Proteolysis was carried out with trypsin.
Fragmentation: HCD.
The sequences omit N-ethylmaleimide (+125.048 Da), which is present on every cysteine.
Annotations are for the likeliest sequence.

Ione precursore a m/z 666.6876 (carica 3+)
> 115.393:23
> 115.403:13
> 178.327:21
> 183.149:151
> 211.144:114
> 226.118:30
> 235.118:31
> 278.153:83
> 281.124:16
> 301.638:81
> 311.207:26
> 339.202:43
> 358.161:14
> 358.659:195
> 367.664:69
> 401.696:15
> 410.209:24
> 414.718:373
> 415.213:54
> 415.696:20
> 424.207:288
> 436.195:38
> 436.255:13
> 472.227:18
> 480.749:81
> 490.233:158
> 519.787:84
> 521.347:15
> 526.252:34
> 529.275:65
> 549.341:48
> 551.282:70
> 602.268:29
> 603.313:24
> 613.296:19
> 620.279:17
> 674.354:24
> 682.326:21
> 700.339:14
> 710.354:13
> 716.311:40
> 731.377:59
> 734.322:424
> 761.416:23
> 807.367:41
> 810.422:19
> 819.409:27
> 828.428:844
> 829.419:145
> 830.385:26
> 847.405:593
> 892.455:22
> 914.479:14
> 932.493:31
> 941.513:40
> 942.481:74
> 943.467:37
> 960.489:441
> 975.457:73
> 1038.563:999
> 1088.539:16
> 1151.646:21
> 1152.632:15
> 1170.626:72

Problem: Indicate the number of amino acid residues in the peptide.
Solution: 19 amino acid residues.

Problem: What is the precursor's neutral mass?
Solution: First m/z − 1.00728, then × 3: 1997.041 Da.

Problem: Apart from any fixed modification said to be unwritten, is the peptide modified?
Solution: No, none to report.

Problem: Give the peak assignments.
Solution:
| m/z | ion |
|---|---|
| 183.15 | internal-LP-CO |
| 211.14 | internal-LP |
| 226.12 | internal-PGA |
| 235.12 | b2 |
| 278.15 | y2 |
| 301.64 | b6-H2O^2 |
| 339.20 | internal-LPGA |
| 358.66 | b7-H2O^2 |
| 367.66 | b7^2 |
| 414.72 | y8^2 |
| 415.70 | b8-NH3^2 |
| 424.21 | b8^2 |
| 436.20 | b4 |
| 436.26 | internal-PLPGA |
| 472.23 | y4-H2O |
| 480.75 | b9^2 |
| 490.23 | y4 |
| 519.79 | y10^2 |
| 529.28 | b10^2 |
| 549.34 | internal-PLPGAL |
| 551.28 | internal-PGALPD |
| 602.27 | b6-H2O |
| 603.31 | y5 |
| 620.28 | b6 |
| 674.35 | y6 |
| 716.31 | b7-H2O |
| 731.38 | y7 |
| 734.32 | b7 |
| 810.42 | y8-H2O |
| 819.41 | a8 |
| 828.43 | y8 |
| 830.39 | b8-NH3 |
| 847.41 | b8 |
| 932.49 | a9 |
| 941.51 | y9 |
| 942.48 | b9-H2O |
| 943.47 | b9-NH3 |
| 960.49 | b9 |
| 1038.56 | y10 |
| 1151.65 | y11 |
| 1170.63 | b11 |

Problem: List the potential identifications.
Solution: HPSNPSNLLPLPGALPDMK
Confidence in the match: 0.99

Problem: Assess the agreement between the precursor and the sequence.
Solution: The calculated value is m/z 666.6874, and the resulting error is +0.3 ppm.

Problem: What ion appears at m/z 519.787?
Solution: Ion: y10^2. m/z: 519.787. Corresponds to the last 10 residues (PLPGALPDMK), charge 2+.

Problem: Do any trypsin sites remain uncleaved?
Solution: Zero missed sites.

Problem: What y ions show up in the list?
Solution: y2, y4, y5, y6, y7, y8, y9, y10 and y11.